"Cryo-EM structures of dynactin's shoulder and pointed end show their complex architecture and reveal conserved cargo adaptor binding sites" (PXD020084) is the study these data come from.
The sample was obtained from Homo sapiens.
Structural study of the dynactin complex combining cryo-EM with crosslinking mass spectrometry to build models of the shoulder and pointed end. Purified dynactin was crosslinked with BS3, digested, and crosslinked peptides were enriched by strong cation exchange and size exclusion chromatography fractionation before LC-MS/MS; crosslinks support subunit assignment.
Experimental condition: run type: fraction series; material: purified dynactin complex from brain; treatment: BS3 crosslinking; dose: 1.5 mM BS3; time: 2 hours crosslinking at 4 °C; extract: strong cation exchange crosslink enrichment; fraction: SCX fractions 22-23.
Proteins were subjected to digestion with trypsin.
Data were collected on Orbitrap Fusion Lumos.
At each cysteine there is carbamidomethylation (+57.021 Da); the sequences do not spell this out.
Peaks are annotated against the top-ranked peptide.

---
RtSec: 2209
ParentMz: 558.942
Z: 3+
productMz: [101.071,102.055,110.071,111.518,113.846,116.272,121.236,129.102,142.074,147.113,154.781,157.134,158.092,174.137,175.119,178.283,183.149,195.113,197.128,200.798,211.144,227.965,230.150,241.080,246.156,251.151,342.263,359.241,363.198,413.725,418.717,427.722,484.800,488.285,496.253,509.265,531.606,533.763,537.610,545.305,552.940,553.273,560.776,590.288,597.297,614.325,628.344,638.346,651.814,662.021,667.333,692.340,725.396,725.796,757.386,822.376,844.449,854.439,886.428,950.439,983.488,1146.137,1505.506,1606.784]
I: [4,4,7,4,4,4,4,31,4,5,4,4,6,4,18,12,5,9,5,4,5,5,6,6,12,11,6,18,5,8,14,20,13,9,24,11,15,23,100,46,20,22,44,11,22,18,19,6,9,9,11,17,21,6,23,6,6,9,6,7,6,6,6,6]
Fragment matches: Imm-Q = 101.071; Imm-E = 102.055; y(1)-NH3 = 158.092; y(1) = 175.119; a(2) = 197.128; y(2) = 246.156; y(3) = 359.241; b(6)++ = 363.198; b(7)-H2O++ = 418.717; b(7)++ = 427.722; y(4) = 488.285; b(4) = 496.253; parent-CH4SO+++ = 537.610; y(5) = 545.305; parent-H2O+++ = 552.940; parent-NH3+++ = 553.273; y(10)++ = 590.288; b(5) = 597.297; y(6)-CH4SO = 628.344; y(6) = 692.340; b(6) = 725.396; y(7)-CH4SO = 757.386; b(7) = 854.439; y(8)-CH4SO = 886.428; b(8) = 983.488
Best match: [Gln->pyro-Glu]-QLRDTKEEM[Oxidation]GELAR (99%)
Mods: cyclisation to pyroglutamate on the N-terminus and oxidation on M9
Formula: C68H115N21O26S
Monoisotopic mass: 1673.8043 Da
Matched intensity: 57%
Cleavages seen: 10 of 13
Source protein: Unconventional myosin-XVIIIa (MYO18A, Q92614)
Location: 1879-1892
Measured neutral mass: 1673.804 Da